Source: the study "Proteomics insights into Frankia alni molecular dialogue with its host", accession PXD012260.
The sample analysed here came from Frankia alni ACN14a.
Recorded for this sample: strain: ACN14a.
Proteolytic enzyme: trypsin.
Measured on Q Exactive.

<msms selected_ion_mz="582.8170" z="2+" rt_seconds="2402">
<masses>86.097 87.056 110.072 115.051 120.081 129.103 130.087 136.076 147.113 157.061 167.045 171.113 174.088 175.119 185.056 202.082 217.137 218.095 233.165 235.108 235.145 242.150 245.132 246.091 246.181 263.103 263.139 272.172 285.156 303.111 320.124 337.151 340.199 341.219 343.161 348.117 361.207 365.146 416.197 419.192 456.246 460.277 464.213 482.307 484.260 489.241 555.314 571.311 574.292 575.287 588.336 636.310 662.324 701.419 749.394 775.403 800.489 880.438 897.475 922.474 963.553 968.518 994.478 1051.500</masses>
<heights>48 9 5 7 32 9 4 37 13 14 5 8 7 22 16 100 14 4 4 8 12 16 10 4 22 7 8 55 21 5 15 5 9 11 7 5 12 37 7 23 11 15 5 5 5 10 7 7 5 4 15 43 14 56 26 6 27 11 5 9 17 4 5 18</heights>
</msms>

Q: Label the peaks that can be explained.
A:
86.10 → L/I immonium
87.06 → N immonium
129.10 → y1-H2O
130.09 → y1-NH3
136.08 → Y immonium
147.11 → y1
174.09 → a2
185.06 → b2-NH3
202.08 → b2
235.15 → internal YV-CO
242.15 → internal IQ
246.18 → y2
263.14 → internal YV
337.15 → a3
341.22 → internal VIQ
343.16 → internal QVD
348.12 → b3-NH3
361.21 → y3
365.15 → b3
456.25 → internal IQVD
460.28 → y4
464.21 → b4
571.31 → y5-NH3
588.34 → y5
701.42 → y6
800.49 → y7
963.55 → y8

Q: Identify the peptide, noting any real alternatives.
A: SNYVIQVDVK, 0.99

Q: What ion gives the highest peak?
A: The signal at m/z 202.082 corresponds to b2, namely the first 2 residues (SN), charge 1+.

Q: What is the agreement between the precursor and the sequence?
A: Calculated m/z: 582.8166; error: +0.7 ppm.